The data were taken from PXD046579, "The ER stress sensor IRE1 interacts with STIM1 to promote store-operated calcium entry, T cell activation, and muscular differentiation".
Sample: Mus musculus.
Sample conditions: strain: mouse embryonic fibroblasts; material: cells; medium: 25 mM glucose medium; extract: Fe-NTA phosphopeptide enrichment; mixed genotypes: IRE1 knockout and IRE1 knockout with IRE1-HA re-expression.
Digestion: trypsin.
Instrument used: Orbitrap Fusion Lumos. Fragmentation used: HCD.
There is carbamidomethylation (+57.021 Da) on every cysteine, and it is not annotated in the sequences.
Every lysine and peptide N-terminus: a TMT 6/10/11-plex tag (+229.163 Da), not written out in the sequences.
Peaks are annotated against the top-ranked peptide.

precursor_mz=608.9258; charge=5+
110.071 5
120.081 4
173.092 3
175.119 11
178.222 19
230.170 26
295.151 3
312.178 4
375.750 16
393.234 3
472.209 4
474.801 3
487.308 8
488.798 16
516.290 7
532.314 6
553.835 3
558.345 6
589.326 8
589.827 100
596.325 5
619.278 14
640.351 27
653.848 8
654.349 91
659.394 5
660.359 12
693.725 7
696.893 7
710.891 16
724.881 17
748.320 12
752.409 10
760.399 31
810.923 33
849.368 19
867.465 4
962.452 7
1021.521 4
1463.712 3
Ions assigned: {"immonium H": 110.07, "immonium F": 120.08, "internal TA": 173.09, "y1": 175.12, "whole tag": 230.17, "y2-NH3": 295.15, "y2": 312.18, "b2²⁺": 375.75, "b1": 393.23, "y3": 472.21, "internal EK": 487.31, "b4²⁺": 488.80, "b5²⁺": 532.31, "internal AEK": 558.35, "b6²⁺": 589.83, "y4": 619.28, "b7²⁺": 654.35, "internal TAEK": 659.39, "y8²⁺": 660.36, "b12³⁺": 693.73, "b8²⁺": 710.89, "y9²⁺": 724.88, "y5": 748.32, "b9-H2O²⁺": 752.41, "y10²⁺": 760.40, "y11²⁺": 810.92, "y6": 849.37, "y12²⁺": 867.47, "y7": 962.45}
Candidates, best first:
1) YKPESDELTAEKITEFCHR, 0.99
PTMs: only the fixed ones; Molecular formula: C126[13C]12H217N30[15N]3O41S; Calculated monoisotopic mass: 3039.5944 Da; Explained intensity: 84%; Backbone bonds with an ion: 17 of 18; Protein's organism: Mus musculus; Neutral mass: 3039.593 Da